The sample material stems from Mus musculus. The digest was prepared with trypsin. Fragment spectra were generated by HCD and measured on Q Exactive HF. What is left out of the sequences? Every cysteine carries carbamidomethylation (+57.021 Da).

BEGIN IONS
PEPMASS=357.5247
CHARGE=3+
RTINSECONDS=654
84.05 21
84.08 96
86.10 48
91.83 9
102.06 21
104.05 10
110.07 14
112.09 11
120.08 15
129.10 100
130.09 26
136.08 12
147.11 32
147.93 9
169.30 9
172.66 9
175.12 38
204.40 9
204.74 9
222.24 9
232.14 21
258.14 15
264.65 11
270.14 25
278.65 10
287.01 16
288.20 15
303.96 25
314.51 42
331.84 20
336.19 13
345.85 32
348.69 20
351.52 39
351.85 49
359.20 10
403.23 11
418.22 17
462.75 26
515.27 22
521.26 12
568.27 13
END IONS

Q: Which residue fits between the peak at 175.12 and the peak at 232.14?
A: The two peaks differ by 57.02; this matches glycine (G), residue mass 57.02.

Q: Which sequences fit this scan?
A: EGGRRPWGR [99%]

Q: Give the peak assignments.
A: 175.12 (y1); 232.14 (y2); 418.22 (y3); 515.27 (y4); 258.14 (y4^2+); 336.19 (y5^2+); 314.51 (y8^3+); 278.65 (b5^2+); 462.75 (y8-17^2+); 270.14 (b5-17^2+); 102.06 (a1); 351.52 (precursor-18^3+); 351.85 (precursor-17^3+); 84.05 (immonium E-18); 112.09 (immonium R-17)